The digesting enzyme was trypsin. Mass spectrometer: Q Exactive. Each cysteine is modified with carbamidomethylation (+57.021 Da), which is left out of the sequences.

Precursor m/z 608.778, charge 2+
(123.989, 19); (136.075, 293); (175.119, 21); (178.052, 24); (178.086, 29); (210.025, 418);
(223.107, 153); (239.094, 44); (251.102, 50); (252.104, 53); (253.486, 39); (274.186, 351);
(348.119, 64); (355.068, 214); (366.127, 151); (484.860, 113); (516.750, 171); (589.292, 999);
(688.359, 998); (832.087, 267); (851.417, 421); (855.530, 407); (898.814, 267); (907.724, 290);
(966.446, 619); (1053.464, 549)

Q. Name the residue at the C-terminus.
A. Arginine, symbol R.

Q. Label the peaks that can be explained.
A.
- 175.12: y1
- 274.19: y2
- 589.29: y5
- 688.36: y6
- 851.42: y7
- 966.45: y8
- 1053.46: y9
- 251.10: b2
- 366.13: b3
- 348.12: b3-18
- 223.11: a2
- 136.08: imm. Y

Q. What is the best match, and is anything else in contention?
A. YSDYVAEDVR (0.99)